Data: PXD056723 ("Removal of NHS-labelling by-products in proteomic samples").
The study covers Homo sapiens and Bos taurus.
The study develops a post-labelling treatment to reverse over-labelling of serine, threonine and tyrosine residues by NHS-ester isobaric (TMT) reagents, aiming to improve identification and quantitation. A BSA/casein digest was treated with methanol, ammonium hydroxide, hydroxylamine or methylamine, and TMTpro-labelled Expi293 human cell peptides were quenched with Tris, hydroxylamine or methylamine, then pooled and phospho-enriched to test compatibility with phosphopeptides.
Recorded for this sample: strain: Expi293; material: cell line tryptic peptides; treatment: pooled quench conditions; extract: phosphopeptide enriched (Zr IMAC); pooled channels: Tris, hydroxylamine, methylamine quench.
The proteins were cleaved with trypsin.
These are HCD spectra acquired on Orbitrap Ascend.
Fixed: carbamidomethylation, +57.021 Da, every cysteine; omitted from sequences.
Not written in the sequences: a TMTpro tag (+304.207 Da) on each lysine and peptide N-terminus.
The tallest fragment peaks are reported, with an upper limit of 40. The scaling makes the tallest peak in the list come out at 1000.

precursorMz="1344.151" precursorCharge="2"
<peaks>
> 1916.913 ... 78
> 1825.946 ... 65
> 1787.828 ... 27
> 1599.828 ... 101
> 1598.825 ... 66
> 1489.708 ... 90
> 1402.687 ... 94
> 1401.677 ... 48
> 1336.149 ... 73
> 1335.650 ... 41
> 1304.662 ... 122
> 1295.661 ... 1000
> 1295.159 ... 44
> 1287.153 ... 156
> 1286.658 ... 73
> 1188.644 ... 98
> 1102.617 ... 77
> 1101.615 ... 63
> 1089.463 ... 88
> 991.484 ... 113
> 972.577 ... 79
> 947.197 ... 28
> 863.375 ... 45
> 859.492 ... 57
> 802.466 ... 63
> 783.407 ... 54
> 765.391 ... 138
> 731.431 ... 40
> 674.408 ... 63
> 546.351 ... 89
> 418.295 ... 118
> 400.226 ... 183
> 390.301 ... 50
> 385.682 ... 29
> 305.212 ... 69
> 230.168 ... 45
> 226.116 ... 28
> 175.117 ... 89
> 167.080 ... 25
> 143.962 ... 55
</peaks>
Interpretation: LQQGAGLESPQGQPEPGAAS(ph)PQR
Confidence in the match: 0.99
Mods: phosphorylation on S20
Molecular formula: C104[13C]7H181N32[15N]2O41P
Calculated monoisotopic mass: 2686.3037 Da
Bond coverage: 13 of 22
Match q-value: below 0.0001
Protein match: Coiled-coil domain-containing protein 86 (CCDC86, Q9H6F5)
Position in protein: 72-94
Taxon: Homo sapiens
Observed mass: 2686.287 Da
What each peak is: 175.117 y1 | 226.116 internal PQ | 305.212 whole tag | 390.301 a1 | 400.226 y3 | 418.295 b1 | 546.351 b2 | 674.408 b3 | 731.431 b4 | 765.391 y8-H3PO4 | 802.466 b5 | 859.492 b6 | 863.375 y8 | 972.577 b7 | 991.484 y10-H3PO4 | 1089.463 y10 | 1101.615 b8 | 1102.617 b8 isotope | 1188.644 b9 | 1295.159 p-H3PO4^2+ | 1335.650 p-NH3^2+ | 1336.149 p-NH3^2+ isotope | 1401.677 y14-H3PO4 | 1598.825 b13 | 1599.828 b13 isotope